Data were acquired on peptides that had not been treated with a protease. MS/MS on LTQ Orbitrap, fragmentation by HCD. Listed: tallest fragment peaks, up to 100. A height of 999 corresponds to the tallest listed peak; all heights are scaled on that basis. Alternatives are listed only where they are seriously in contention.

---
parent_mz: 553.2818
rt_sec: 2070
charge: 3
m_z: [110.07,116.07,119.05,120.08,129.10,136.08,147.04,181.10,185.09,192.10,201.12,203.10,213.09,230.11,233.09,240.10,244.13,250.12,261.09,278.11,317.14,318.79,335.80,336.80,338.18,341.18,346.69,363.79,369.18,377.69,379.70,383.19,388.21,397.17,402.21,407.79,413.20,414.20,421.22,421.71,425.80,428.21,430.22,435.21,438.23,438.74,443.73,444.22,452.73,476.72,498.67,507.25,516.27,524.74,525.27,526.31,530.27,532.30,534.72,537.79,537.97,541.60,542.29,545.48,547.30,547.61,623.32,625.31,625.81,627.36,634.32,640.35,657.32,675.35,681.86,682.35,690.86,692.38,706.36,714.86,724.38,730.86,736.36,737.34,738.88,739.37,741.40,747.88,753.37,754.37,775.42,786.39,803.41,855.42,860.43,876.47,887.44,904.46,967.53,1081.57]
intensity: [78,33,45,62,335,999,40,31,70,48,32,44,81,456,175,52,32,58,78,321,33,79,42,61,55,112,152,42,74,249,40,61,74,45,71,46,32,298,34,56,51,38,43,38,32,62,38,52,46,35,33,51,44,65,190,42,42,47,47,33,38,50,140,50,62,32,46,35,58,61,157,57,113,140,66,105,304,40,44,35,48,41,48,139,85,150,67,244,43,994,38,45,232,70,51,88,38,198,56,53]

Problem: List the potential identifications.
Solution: YNIRQQTPDKPSPN, probability 99%

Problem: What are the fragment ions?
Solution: 136.08 Y immonium | 185.09 internal PS | 213.09 y2-NH3 | 230.11 y2 | 244.13 internal DK | 250.12 a2 | 261.09 b2-NH3 | 278.11 b2 | 317.14 y3 | 338.18 b5²⁺ | 341.18 internal PDK | 369.18 y7-NH3²⁺ | 377.69 y7²⁺ | 397.17 y4-NH3 | 402.21 b6²⁺ | 414.20 y4 | 428.21 y8²⁺ | 438.23 internal PDKP | 443.73 b7-H2O²⁺ | 444.22 b7-NH3²⁺ | 452.73 b7²⁺ | 525.27 y5-NH3 | 526.31 internal IRQQ | 530.27 b4-NH3 | 542.29 y5 | 547.30 b4 | 625.31 y11-H2O²⁺ | 625.81 y11-NH3²⁺ | 634.32 y11²⁺ | 657.32 y6 | 675.35 b5 | 681.86 y12-H2O²⁺ | 682.35 y12-NH3²⁺ | 690.86 y12²⁺ | 714.86 b12²⁺ | 736.36 y7-H2O | 737.34 y7-NH3 | 738.88 y13-H2O²⁺ | 739.37 y13-NH3²⁺ | 747.88 y13²⁺ | 754.37 y7 | 775.42 a6 | 786.39 b6-NH3 | 803.41 b6 | 855.42 y8 | 876.47 a7 | 887.44 b7-NH3 | 904.46 b7

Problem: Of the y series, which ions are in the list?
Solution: y2, y3, y4, y5, y6, y7, y8, y11, y12 and y13.

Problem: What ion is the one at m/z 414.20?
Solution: m/z 414.20 is due to y4, that is, the last 4 residues (PSPN), charge 1+.